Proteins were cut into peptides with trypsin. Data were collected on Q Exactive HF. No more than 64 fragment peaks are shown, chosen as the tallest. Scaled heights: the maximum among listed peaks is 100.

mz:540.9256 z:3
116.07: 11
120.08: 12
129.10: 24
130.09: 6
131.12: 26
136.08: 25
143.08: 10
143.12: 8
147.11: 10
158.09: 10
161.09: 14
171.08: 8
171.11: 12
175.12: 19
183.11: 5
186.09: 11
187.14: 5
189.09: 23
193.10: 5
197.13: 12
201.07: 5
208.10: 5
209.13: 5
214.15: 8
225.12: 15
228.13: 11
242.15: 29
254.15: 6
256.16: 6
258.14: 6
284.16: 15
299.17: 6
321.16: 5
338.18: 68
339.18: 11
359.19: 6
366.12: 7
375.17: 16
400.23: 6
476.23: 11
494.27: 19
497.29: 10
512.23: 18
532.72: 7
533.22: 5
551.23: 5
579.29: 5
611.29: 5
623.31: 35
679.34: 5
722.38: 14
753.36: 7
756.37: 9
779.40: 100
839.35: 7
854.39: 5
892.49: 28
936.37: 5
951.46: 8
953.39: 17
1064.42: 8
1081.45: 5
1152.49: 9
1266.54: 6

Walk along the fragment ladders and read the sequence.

Precursor (3+) at m/z 540.9256: neutral mass 1619.755 Da.

From the C-terminus, the y series, with water plus one proton (19.018) as its origin:
y1 147.11: +128.09 = K
y2 375.17: +228.06 = C(+125.05)
y3 512.23: +137.06 = H
y4 611.29: +99.06 = V
y5 839.35: +228.06 = C(+125.05)
y6 953.39: +114.04 = N
y7 1081.45: +128.06 = Q
y8 1152.49: +71.04 = A
y9 1266.54: +114.05 = N
Taking the last y ion from MH+ leaves 354.22 = residues left unassigned

Sequence with mass gaps: {354.22}NAQNC(nem)VHC(nem)K.

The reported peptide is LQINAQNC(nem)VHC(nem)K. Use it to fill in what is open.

LQI weighs 354.227, for the gap of 354.22.
Calculated mass 1619.755 Da; observed 1619.755 Da.

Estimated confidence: 0.99
Assigned peaks:
y1-H2O	129.10
y1-NH3	130.09
y1	147.11
a2	214.15
b2-NH3	225.12
b2	242.15
INA internal	299.17
y2	375.17
y3	512.23
y4	611.29
y5	839.35
y6-NH3	936.37
y6	953.39
y7-NH3	1064.42
y7	1081.45
y8	1152.49
y9	1266.54